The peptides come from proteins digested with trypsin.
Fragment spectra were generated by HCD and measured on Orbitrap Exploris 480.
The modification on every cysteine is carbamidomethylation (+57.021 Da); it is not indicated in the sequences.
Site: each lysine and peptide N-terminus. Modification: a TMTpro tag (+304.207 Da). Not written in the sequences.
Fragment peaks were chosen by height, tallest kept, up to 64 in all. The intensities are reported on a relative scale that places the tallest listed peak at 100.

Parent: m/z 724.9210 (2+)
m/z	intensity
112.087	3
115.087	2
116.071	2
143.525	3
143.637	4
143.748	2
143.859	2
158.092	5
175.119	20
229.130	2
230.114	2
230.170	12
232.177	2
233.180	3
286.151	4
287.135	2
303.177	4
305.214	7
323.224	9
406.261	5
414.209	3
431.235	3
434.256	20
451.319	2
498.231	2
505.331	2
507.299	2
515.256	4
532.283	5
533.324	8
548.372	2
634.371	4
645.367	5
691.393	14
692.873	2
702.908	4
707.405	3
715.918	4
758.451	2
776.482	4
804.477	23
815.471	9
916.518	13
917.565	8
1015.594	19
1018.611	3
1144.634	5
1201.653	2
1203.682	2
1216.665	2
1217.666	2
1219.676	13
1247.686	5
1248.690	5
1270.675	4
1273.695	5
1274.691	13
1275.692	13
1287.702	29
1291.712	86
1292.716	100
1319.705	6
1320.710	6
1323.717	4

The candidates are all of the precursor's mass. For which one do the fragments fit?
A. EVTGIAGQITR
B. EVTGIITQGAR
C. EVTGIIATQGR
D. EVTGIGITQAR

B fits best. Counting the matched b and y ions gives 11 for A, 17 for B, 13 for C and 12 for D.

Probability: 0.99
Peak assignments: 112.087: imm. R-NH3; 158.092: y1-NH3+; 175.119: y1+; 229.130: y2-NH3+; 286.151: y3-NH3+; 287.135: internal TQG; 303.177: y3+; 305.214: whole tag; 406.261: a1+; 414.209: y4-NH3+; 431.235: y4+; 434.256: b1+; 505.331: a2+; 515.256: y5-NH3+; 532.283: y5+; 533.324: b2+; 634.371: b3+; 645.367: y6+; 691.393: b4+; 715.918: parent-H2O++; 758.451: y7+; 776.482: a5+; 804.477: b5+; 815.471: y8+; 916.518: y9+; 917.565: b6+; 1015.594: y10+; 1018.611: b7+; 1203.682: b9+